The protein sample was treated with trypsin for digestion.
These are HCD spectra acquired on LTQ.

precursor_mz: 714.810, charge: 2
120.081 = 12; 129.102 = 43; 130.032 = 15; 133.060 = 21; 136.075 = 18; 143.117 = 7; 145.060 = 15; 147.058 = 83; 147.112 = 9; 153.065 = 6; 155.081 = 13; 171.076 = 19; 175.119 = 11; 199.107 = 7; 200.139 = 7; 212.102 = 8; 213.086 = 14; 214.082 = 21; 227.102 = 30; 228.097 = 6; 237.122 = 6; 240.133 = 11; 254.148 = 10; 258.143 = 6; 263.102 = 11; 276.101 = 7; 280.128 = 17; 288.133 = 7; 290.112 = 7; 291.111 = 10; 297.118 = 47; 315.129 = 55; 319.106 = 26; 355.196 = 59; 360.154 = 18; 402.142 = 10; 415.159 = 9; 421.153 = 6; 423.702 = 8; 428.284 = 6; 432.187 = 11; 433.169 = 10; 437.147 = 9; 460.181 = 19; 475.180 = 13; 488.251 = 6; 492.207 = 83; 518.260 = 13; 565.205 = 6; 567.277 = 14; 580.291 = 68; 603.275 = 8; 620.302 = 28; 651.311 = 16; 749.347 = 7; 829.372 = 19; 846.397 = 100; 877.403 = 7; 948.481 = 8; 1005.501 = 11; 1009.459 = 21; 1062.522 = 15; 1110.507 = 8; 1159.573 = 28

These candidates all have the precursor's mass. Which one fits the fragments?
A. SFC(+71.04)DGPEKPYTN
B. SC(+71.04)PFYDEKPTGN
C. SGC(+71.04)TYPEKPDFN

(C)

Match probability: 0.90
Labelled peaks: 133.060 y1 | 280.128 y2 | 492.207 y4 | 620.302 y5 | 749.347 y6 | 846.397 y7 | 423.702 y7²⁺ | 1009.459 y8 | 1110.507 y9 | 145.060 b2 | 319.106 b3 | 263.102 y2-NH3 | 475.180 y4-NH3 | 603.275 y5-NH3 | 829.372 y7-NH3 | 402.142 b4-H2O | 565.205 b5-H2O | 291.111 a3 | 355.196 PEK internal | 360.154 PDF internal | 488.251 KPDF internal | 518.260 YPEK internal | 567.277 PEKPD internal | 120.081 imm(F) | 136.075 imm(Y)